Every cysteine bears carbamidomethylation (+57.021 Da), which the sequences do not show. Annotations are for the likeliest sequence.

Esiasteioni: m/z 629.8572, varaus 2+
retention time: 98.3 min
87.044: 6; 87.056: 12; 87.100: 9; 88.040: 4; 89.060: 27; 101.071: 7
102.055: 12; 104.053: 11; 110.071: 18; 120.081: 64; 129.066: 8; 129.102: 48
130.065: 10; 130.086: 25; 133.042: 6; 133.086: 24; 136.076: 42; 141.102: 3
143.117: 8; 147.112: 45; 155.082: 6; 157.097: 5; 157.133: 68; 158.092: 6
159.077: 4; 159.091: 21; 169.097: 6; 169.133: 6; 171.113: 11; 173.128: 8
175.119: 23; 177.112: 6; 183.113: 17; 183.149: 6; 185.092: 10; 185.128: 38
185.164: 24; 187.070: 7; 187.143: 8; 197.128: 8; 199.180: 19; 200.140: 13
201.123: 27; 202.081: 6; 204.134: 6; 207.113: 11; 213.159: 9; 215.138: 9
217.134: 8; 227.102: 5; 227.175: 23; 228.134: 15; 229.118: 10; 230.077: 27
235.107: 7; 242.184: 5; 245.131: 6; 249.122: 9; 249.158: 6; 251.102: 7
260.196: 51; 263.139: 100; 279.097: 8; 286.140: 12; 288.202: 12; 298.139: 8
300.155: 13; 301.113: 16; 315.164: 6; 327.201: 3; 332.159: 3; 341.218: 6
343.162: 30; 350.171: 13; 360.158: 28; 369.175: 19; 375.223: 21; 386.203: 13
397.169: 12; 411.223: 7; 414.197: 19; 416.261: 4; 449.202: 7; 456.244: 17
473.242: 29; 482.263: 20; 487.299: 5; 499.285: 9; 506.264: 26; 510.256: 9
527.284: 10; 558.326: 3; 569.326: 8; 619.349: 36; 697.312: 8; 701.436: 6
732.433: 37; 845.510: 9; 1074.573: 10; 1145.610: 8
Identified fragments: 157.133 (a2), 260.196 (y2), 129.102 (y1-H2O), 147.112 (y1), 185.128 (b2), 732.433 (y6), 619.349 (y5), 343.162 (internal DNI), 473.242 (internal ILMD), 360.158 (internal LMD), 506.264 (y4), 130.086 (y1-NH3), 375.223 (y3), 414.197 (b4), 456.244 (internal DNII), 301.113 (internal ADN), 386.203 (a4), 300.155 (b3), 397.169 (b4-NH3), 87.056 (immonium N), 104.053 (immonium M), 1074.573 (y9), 527.284 (b5), 510.256 (b5-NH3), 499.285 (a5), 845.510 (y7), 1145.610 (y10), 341.218 (internal NII), 242.184 (y2-H2O), 88.040 (immonium D)
Best candidate: LADNIILMDIK
Probability correct: 99%
Calculated mass: 1257.7003 Da
Error: -0.3 ppm
Backbone bonds with an ion: 10 of 10
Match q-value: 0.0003
Observed mass: 1257.700 Da
Stretches of unproven order: none

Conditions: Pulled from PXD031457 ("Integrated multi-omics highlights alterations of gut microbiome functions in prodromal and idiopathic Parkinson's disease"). The sample: organism: human gut metagenome; material: feces. The enzyme used for digestion was trypsin. Spectra were acquired on Q Exactive HF.